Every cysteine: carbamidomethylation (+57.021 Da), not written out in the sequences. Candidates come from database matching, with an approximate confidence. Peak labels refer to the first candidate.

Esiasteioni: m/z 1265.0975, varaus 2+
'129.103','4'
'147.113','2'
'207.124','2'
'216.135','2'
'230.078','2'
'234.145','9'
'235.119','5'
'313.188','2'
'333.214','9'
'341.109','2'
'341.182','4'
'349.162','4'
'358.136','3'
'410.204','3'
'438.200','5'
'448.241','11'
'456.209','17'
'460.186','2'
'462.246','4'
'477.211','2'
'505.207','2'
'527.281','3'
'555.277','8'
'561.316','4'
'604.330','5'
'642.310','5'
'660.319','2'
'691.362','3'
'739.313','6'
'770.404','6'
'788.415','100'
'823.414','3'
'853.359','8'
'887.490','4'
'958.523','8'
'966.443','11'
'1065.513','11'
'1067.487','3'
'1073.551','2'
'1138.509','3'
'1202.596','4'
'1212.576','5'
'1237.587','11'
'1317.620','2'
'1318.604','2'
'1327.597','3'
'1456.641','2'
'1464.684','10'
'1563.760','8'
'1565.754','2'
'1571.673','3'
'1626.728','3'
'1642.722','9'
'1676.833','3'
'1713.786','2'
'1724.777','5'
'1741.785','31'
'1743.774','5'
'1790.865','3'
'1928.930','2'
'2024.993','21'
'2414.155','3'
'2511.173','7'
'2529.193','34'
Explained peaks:
mz,ion
147.113,y1 +K
234.145,y2 +S
333.214,y3 +V
448.241,y4 +D
604.330,y6 +GV
691.362,y7 +S
788.415,y8 +P
887.490,y9 +V
958.523,y10 +A
1073.551,y11 +D
1202.596,y12 +E
1317.620,y13 +D
1464.684,y14 +F
1563.760,y15 +V
1676.833,y16 +I
1790.865,y17 +N
2024.993,y19 +PH
2414.155,y23
230.078,b2 +N[Deamidated]N
358.136,b4 +AG
505.207,b5 +F
739.313,b7 +PH
853.359,b8 +N
966.443,b9 +I
1065.513,b10 +V
1212.576,b11 +F
1327.597,b12 +D
1456.641,b13 +E
1571.673,b14 +D
1642.722,b15 +A
1741.785,b16 +V
129.103,y1-H2O
216.135,y2-H2O
770.404,y8-H2O
341.109,b4-NH3
1724.777,b16-NH3
477.211,a5
1713.786,a16
2529.193,parent
207.124,internal PH-CO
235.119,internal PH
341.182,internal VPSG
349.162,internal PHN
456.209,internal PSGVD
462.246,internal PHNI
555.277,internal PSGVDV
561.316,internal PHNIV
Sequence: N[Deamidated]NAGFPHNIVFDEDAVPSGVDVSK (confidence 55%) / NN[Deamidated]AGFPHNIVFDEDAVPSGVDVSK (confidence 45%)
The doubt is over which residue is modified.
Protein: Plastocyanin (LOC100827604, I1H252)
Taxon: Brachypodium distachyon
Measured neutral mass: 2528.180 Da

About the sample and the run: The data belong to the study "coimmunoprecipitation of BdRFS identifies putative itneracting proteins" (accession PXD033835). The sample comes from Brachypodium distachyon. Sample conditions: material: leaf; health: healthy; extract: co-immunoprecipitation eluate, in-gel trypsin digest. For digestion, trypsin was used. Acquired on Q Exactive HF. The software merged each recognised isotope cluster into one peak at charge 1.